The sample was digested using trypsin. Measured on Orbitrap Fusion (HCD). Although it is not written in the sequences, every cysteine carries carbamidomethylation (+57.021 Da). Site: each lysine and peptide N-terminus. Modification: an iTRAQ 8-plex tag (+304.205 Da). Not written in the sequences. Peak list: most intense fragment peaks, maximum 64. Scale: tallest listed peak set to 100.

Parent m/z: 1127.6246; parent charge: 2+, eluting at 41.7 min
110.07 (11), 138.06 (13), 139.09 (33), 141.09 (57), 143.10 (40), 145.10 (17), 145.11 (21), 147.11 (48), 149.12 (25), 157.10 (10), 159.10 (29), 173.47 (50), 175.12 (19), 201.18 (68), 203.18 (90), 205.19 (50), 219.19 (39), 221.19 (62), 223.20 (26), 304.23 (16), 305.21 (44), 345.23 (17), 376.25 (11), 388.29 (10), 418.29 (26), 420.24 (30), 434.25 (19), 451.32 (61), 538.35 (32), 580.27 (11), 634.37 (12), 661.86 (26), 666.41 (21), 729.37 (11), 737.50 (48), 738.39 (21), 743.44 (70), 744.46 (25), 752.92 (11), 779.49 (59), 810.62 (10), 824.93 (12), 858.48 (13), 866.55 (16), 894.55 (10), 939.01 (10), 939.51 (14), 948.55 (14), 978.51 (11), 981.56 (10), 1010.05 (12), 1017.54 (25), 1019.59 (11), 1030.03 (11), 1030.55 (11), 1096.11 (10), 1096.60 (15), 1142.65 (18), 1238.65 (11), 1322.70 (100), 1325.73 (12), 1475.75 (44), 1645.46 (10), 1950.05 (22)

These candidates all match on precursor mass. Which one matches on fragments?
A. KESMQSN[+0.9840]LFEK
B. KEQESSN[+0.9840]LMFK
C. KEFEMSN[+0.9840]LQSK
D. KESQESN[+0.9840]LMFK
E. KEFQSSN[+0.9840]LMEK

Select C (KEFEMSN[+0.9840]LQSK).

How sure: 98%
Labelled peaks: 451.32 [y1] | 538.35 [y2] | 666.41 [y3] | 729.37 [b7-18^2] | 737.50 [b1] | 738.39 [b7^2] | 779.49 [y4] | 866.55 [b2] | 981.56 [y6] | 1142.65 [b4] | 1475.75 [b7]